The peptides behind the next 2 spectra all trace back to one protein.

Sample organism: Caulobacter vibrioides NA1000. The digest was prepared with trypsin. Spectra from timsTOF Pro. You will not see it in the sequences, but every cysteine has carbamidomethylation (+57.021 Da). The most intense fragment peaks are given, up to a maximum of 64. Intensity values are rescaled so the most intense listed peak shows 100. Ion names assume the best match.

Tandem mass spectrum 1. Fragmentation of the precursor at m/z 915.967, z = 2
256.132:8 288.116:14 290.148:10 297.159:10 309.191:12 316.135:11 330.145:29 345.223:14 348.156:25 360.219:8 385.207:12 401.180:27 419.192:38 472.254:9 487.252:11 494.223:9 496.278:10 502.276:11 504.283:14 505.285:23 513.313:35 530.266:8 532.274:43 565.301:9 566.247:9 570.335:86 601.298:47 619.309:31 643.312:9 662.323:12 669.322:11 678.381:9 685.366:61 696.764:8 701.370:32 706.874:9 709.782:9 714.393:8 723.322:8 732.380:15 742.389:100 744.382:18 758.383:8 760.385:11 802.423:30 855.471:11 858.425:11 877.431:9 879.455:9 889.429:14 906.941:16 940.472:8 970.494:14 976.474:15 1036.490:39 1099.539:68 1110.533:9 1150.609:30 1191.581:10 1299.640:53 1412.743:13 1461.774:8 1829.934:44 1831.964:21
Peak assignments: y3 +AVR at 345.22; y5 +PA at 513.31; y6 +G at 570.34; y7 +D at 685.37; y8 +G at 742.39; y9 +L at 855.47; y10 +D at 970.49; y11 +E at 1099.54; y13 +SI at 1299.64; y14 +L at 1412.74; y14 2+ at 706.87; b3 +EAF at 348.16; b4 +A at 419.19; b5 +L at 532.27; b6 +S at 619.31; b7 +I at 732.38; b9 +ED at 976.47; y5-NH3 at 496.28; b3-H2O at 330.15; b4-H2O at 401.18; b6-H2O at 601.30; b7-H2O at 714.39; a5 at 504.28; AFA internal at 290.15
Peptide call: EAFALSIEDLGDGPAAVR (very strong)

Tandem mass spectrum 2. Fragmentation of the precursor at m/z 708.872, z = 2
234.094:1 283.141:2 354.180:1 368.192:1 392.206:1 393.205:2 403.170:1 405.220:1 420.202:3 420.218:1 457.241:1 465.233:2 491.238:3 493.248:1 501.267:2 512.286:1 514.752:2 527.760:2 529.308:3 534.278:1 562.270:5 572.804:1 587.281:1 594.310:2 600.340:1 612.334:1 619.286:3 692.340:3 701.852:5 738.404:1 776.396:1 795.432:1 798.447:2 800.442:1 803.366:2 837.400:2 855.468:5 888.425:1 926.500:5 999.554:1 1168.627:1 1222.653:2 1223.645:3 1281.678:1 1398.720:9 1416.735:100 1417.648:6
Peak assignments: y5 at 529.31; y6 +A at 600.34; y8 +PT at 798.45; y9 +G at 855.47; y10 +A at 926.50; y14 at 1222.65; b5 at 420.20; b6 +A at 491.24; b7 +A at 562.27; b8 +G at 619.29; b11 +PTA at 888.43; b12 2+ +P at 493.25; y5-NH3 at 512.29; b3-H2O at 234.09; b13-H2O 2+ at 527.76; a5 at 392.21; a7 at 534.28; parent at 1416.74
Peptide call: HGGPAAAGPTAPSAVR (very strong)

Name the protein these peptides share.
Non-motile and phage-resistance protein (pleC, P37894).

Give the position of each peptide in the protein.
HGGPAAAGPTAPSAVR (4-19), EAFALSIEDLGDGPAAVR (224-241).

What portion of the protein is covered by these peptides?
Together they cover 34 out of 842 residues (4%).